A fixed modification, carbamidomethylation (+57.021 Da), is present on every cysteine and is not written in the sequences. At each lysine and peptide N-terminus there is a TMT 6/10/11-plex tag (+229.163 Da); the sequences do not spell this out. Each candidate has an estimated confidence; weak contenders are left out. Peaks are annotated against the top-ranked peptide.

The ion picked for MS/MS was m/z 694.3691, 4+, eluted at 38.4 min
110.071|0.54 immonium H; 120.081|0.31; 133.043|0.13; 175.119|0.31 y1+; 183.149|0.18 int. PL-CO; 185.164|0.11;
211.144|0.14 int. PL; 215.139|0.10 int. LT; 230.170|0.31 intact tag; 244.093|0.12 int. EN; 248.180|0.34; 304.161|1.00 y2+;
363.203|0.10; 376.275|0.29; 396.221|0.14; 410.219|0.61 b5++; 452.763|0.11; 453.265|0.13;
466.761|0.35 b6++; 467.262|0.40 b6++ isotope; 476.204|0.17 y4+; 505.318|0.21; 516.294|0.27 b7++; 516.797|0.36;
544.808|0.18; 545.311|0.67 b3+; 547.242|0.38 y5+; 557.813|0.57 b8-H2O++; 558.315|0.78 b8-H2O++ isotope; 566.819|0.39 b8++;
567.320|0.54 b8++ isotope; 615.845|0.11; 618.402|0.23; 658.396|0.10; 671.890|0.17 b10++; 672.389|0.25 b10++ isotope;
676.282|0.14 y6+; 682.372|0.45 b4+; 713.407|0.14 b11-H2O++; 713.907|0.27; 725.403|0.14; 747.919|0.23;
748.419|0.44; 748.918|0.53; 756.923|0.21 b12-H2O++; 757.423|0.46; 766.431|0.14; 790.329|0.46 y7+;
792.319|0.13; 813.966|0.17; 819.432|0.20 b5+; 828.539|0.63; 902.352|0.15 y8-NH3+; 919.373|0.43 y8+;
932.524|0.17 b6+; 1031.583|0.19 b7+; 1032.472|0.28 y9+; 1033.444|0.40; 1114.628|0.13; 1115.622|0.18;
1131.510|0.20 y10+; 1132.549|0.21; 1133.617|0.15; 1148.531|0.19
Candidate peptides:
1. SLDHHIVTPLTSLVIENEAGDER [high]
Chemical formula: C117[13C]4H197N32[15N]O41 | Theoretical neutral mass: 2773.4449 Da | Precursor mass error: +0.9 ppm | Bond coverage: 16 of 22 | Neutral mass: 2773.447 Da | Peptide ends: one end was not made by the enzyme

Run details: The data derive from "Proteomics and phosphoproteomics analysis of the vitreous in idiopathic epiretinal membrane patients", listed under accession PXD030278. The material is from Homo sapiens. The sample: material: vitreous humor. Proteins were digested with trypsin. Data were collected with HCD fragmentation on Orbitrap Exploris 480.